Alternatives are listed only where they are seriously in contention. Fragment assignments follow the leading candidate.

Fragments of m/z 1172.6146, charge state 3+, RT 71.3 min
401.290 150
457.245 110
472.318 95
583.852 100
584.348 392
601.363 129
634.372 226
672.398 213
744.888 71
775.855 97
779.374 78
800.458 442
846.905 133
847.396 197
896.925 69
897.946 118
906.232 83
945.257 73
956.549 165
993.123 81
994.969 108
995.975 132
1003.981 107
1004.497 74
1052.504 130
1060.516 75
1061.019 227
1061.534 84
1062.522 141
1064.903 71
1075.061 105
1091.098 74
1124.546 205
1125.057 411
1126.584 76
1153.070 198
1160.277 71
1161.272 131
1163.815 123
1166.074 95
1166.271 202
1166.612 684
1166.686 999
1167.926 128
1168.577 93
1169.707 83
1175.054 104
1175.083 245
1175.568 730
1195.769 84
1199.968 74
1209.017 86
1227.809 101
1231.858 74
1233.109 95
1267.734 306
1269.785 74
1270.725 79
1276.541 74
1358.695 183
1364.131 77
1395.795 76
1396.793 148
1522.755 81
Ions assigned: 401.290 = y3 +LLR | 472.318 = y4 +A | 601.363 = y5 +E | 672.398 = y6 +A | 800.458 = y7 +Q | 956.549 = y9 +GV | 1166.686 = y11 +PI | 583.852 = y11^2+ | 1267.734 = y12 +T | 634.372 = y12^2+ | 1395.795 = y13 +Q | 846.905 = b16^2+ | 1003.981 = b19^2+ +VSQ | 1060.516 = b20^2+ +L | 1124.546 = b21^2+ +Q | 1175.083 = b22^2+ +T | 584.348 = y5-NH3 | 994.969 = b19-H2O^2+ | 1166.074 = b22-H2O^2+ | 1166.271 = precursor-H2O^3+ | 1166.612 = precursor-NH3^3+ | 1061.019 = b20^2+ M+1 | 1125.057 = b21^2+ M+1 | 1396.793 = y13 M+1
Rank 1: VAAHFGATDLDVANFYVSQLQTPIGVQAEALLR with an M+1 precursor
Probability: 60%
Next best: VAAHFGATDLDVAN[Deamidated]FYVSQLQTPIGVQAEALLR [25%]
Either deamidation, or the instrument picked a heavier isotope.
Observed mass: 3514.822 Da (M+1 peak)

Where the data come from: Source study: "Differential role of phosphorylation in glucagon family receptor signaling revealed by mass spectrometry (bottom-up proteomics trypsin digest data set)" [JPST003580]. Derived from Homo sapiens. The proteins underwent trypsin digestion.